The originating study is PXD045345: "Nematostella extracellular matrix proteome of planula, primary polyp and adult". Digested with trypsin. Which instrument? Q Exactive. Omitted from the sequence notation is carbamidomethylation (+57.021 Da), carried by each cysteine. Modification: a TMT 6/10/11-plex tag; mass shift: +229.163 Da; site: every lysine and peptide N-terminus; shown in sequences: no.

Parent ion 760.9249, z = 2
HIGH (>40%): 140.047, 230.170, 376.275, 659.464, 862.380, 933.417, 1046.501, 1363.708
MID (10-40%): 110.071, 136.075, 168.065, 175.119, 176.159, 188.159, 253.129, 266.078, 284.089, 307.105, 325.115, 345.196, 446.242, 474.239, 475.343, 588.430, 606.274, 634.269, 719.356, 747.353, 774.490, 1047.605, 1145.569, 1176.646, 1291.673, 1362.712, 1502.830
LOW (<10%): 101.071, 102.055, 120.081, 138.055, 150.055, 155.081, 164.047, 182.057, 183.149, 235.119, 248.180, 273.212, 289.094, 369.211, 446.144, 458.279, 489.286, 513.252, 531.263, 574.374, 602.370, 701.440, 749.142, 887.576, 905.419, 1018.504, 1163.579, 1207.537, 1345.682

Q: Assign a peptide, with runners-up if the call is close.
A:
#1 DECIDALVK (secure, 99%)

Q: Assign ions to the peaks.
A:
y1: 376.28
y2: 475.34
y3: 588.43
y4: 659.46
y5: 774.49
y6: 887.58
y7: 1047.61
y8: 1176.65
b1: 345.20
b2: 474.24
b3: 634.27
b4: 747.35
b5: 862.38
b6: 933.42
b7: 1046.50
b8: 1145.57
a2: 446.24
a3: 606.27
a4: 719.36
a6: 905.42
a7: 1018.50
immonium E: 102.06
whole tag: 230.17

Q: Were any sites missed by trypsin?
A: No missed sites.